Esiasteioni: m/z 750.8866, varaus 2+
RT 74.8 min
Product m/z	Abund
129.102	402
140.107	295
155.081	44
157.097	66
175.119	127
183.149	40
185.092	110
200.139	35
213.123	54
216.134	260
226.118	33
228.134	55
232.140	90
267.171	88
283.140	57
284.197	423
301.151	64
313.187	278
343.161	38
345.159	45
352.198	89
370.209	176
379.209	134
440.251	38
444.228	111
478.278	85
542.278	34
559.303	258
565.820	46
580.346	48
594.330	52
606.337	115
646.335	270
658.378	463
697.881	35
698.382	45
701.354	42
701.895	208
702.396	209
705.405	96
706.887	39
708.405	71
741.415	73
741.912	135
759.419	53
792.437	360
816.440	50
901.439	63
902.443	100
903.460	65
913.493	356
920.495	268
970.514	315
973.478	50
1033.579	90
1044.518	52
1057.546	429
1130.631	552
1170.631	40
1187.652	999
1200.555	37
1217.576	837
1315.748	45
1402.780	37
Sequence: VK[Propionyl]C[Carbamidomethyl]SGPGLSPGMVR (prob. 0.90)
Modifications: propionylation on K2 and carbamidomethylation on C3 | Chemical formula: C63H109N19O19S2 | Mass error: -0.1 ppm | Bonds covered: 10 of 13 | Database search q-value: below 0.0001 | Species: Homo sapiens | Order taken from the database: P10-V13
Fragment annotation: 175.119 y1; 267.171 b2-17; 284.197 b2; 444.228 b3; 542.278 y5-17; 559.303 y5; 646.335 y6; 701.354 y13^2+; 741.415 y7-18; 759.419 y7; 816.440 y8; 913.493 y9; 970.514 y10; 1057.546 y11; 1200.555 y12-17; 1217.576 y12

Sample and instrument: Species listed for the study: Escherichia coli and Homo sapiens. Sample conditions: strain: A549; material: cells; treatment: 4% formaldehyde fixation; dose: 1 mM labeling reagent; time: 30 min labeling; medium: Ham's F-12K with 10% FBS. Digestion was done with trypsin. The mass spectrometer used was Orbitrap Eclipse, with HCD as the fragmentation method.